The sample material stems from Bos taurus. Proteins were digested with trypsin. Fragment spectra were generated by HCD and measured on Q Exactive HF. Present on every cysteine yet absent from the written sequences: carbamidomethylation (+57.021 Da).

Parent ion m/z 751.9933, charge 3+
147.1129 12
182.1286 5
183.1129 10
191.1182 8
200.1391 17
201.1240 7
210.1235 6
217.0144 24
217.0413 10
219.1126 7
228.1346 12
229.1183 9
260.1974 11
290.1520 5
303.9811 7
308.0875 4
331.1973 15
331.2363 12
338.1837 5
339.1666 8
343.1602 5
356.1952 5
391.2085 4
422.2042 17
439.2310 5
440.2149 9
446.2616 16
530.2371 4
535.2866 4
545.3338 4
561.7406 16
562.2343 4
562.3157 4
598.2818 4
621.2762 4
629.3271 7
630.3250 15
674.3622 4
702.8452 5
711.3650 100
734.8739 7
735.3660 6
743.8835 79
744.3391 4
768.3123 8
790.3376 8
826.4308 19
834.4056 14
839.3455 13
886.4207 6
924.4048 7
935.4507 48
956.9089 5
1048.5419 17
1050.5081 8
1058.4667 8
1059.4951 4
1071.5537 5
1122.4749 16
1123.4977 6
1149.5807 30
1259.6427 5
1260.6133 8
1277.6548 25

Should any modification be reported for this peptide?
Yes. Present: oxidation on M14.

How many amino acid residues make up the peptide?
Number of residues: 19.

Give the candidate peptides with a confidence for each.
1) VENPGTYQQDPWAM(+15.99)TDEEK (0.99)

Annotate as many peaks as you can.
147.1129 -> y1 | 201.1240 -> a2 | 229.1183 -> b2 | 343.1602 -> b3 | 422.2042 -> b4-18 | 440.2149 -> b4 | 561.7406 -> y9^2+ | 598.2818 -> b6 | 621.2762 -> y5 | 768.3123 -> y6 | 839.3455 -> y7 | 1122.4749 -> y9
Another precursor seems to contribute: QVQTLTCEVDALK (2+), giving 228.1346 -> b2 | 260.1974 -> y2 | 331.2363 -> y3 | 356.1952 -> b3 | 446.2616 -> y4 | 834.4056 -> y7 | 935.4507 -> y8 | 1149.5807 -> y10